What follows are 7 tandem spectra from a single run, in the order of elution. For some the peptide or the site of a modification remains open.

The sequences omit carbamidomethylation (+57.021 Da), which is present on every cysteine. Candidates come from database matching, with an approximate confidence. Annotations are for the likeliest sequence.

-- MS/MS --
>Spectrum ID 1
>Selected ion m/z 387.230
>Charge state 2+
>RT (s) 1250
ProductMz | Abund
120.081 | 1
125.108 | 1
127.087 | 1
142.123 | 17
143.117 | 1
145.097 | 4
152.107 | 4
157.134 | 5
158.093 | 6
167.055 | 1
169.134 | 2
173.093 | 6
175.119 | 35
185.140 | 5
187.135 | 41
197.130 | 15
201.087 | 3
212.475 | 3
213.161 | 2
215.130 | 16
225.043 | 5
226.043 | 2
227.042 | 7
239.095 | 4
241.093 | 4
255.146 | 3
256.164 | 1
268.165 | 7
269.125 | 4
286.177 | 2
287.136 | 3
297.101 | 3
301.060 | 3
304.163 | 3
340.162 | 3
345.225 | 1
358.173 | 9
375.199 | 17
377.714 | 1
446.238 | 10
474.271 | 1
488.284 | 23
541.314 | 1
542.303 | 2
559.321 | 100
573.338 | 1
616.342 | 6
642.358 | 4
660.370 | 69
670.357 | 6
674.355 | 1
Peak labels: 175.119: y1 +R, 304.163: y2 +E, 375.199: y3 +A, 488.284: y4 +I, 559.321: y5 +A, 660.370: y6 +T, 286.177: b3 +ITA, 158.093: y1-NH3, 287.136: y2-NH3, 358.173: y3-NH3, 541.314: y5-H2O, 642.358: y6-H2O, 197.130: b2-H2O, 268.165: b3-H2O, 145.097: int. TA-CO, 173.093: int. TA, 201.087: int. AE, 256.164: int. AIA
Call: ITAIAER
Certainty: 0.70
Alternative assignments: LTALAER, 0.25
Leucine and isoleucine cannot be told apart here.

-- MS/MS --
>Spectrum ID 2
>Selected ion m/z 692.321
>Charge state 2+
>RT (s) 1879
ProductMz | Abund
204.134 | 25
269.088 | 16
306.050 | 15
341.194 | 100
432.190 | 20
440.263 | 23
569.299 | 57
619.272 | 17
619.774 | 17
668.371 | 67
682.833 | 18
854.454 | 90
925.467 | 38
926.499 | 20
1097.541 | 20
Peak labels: 204.134: y2 +GK, 341.194: y3 +H, 440.263: y4 +V, 569.299: y5 +E, 668.371: y6 +V, 854.454: y7 +W, 1097.541: y10 +GDA, 619.272: b12^2, 269.088: b3-H2O, 619.774: b12^2 13C
Call: GDNGDAWVEVHGK
Certainty: 0.99
From protein: Chaperone protein DnaK (dnaK, Q57AD7)

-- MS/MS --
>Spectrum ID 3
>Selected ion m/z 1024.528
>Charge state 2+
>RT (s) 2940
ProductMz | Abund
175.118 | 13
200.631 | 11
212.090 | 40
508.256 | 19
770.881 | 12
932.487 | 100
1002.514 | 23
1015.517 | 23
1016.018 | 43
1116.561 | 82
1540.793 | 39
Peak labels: 175.118: y1 +R, 1116.561: y11, 1540.793: y15, 932.487: b8, 1015.517: parent-H2O^2, 1016.018: parent-NH3^2
Call: TSYRPVLDGNAEAISEAVR
Certainty: 0.60

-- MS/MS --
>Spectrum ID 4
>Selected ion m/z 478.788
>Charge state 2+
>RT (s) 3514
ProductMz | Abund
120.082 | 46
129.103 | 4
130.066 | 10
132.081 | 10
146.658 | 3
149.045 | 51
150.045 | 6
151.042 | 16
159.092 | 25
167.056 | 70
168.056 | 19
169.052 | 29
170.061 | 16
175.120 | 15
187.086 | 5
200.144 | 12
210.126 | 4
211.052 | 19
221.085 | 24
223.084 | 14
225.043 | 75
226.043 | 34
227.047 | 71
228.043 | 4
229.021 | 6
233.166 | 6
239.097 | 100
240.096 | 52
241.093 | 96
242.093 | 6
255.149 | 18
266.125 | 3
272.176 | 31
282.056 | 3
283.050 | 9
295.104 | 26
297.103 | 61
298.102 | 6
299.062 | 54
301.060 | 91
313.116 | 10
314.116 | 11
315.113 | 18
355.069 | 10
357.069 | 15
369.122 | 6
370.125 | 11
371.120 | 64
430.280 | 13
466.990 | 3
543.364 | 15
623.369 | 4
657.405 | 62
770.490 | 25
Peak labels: 175.120: y1 +R, 430.280: y4 +AAI, 543.364: y5 +I, 657.405: y6 +N, 770.490: y7 +L, 272.176: a2, 159.092: Imm-W
Call: WLNIAAIR
Certainty: 0.90
From protein: Sel1 repeat family protein (BruAb1_0648, Q57EB1)

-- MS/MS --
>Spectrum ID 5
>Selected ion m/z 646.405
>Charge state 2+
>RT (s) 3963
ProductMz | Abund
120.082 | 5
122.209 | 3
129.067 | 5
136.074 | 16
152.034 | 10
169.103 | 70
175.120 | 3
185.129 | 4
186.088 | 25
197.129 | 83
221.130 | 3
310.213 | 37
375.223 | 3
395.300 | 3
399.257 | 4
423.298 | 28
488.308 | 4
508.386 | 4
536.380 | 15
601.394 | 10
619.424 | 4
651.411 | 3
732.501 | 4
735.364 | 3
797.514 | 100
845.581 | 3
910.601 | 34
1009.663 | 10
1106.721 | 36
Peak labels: 375.223: y3 +IDK, 488.308: y4 +L, 601.394: y5 +L, 797.514: y7 +PV, 399.257: y7^2, 910.601: y8 +I, 1009.663: y9 +V, 1106.721: y10 +P, 186.088: b2 +GQ, 197.129: int. PV, 310.213: int. PVI, 423.298: int. IPVL, 536.380: int. PVLLI, 651.411: int. PVLLID
Call: GQPVIPVLLIDK
Certainty: 0.99
From protein: 2-dehydro-3-deoxy-phosphogluconate aldolase (BruAb2_0084, Q579Z9)

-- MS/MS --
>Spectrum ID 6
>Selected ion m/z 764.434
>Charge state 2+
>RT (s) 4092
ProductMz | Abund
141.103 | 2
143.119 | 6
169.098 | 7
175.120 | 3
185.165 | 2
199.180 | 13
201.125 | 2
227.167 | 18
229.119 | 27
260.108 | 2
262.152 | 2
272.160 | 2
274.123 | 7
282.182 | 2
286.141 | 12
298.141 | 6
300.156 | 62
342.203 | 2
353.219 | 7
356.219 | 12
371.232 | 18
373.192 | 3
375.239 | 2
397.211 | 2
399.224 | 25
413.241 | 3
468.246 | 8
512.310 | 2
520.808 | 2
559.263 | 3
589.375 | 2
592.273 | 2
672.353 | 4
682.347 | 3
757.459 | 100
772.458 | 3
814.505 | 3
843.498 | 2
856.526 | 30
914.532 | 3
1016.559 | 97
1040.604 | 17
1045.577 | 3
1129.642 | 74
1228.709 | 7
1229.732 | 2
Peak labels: 175.120: y1 +R, 262.152: y2 +S, 375.239: y3 +L, 757.459: y7, 856.526: y8 +V, 1016.559: y9 +C, 1129.642: y10 +I, 1228.709: y11 +V, 229.119: b2 +LD, 300.156: b3 +A, 399.224: b4 +V, 512.310: b5 +I, 201.125: a2, 272.160: a3, 371.232: a4, 141.103: int. PA-CO, 169.098: int. PA, 260.108: int. CV, 274.123: int. IC, 286.141: int. DAV, 373.192: int. VIC
Call: LDAVICVPATLLSR
Certainty: 0.99
From protein: Triosephosphate isomerase (tpiA, Q57D01)

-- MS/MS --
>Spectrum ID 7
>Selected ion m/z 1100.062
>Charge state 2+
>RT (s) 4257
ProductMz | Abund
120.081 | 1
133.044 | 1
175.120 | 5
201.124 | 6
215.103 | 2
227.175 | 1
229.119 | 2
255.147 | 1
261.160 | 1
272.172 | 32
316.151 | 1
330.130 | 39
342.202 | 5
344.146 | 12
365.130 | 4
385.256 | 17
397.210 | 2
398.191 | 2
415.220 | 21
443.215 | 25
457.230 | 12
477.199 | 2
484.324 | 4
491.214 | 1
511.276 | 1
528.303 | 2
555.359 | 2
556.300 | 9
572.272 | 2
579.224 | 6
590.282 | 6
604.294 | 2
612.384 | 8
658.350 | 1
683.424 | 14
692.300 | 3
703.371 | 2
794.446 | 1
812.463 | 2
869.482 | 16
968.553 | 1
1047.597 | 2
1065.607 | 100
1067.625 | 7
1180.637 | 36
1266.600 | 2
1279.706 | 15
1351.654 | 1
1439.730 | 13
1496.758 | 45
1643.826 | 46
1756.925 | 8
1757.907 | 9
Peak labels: 175.120: y1 +R, 272.172: y2 +P, 385.256: y3 +I, 484.324: y4 +V, 555.359: y5 +A, 612.384: y6 +G, 683.424: y7 +A, 812.463: y8 +E, 869.482: y9 +G, 968.553: y10 +V, 1065.607: y11 +P, 1180.637: y12 +D, 1279.706: y13 +V, 1439.730: y14 +C, 1496.758: y15 +G, 1643.826: y16 +F, 1756.925: y17 +I, 215.103: b2 +VD, 330.130: b3 +D, 443.215: b4 +I, 556.300: b5 +I, 703.371: b6 +F, 255.147: y2-NH3, 794.446: y8-H2O, 1047.597: y11-H2O, 415.220: a4, 528.303: a5, 201.124: int. DI-CO, 227.175: int. II, 229.119: int. DI, 261.160: int. IF, 342.202: int. DII, 344.146: int. DDI, 365.130: int. FGC, 457.230: int. DDII, 120.081: Imm-F, 133.044: Imm-C(cam)
Call: VDDIIFGCVDPVGEAGAVIPR
Certainty: 0.99
From protein: Hypothetical fatty oxidation complex, beta subunit (BruAb2_0438, Q578S2)

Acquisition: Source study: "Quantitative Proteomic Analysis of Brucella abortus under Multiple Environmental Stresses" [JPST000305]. The sample was obtained from Brucella abortus. Cells were washed, sonicated in lysis buffer, then proteins were reduced, alkylated and trypsin-digested in solution. Nano-LC C18, 195 min gradient, Q Exactive HF, data-dependent top-15 HCD, label-free quantification with Proteome Discoverer/SEQUEST. Experimental condition: strain: 104-M; material: cells. The protease here was trypsin.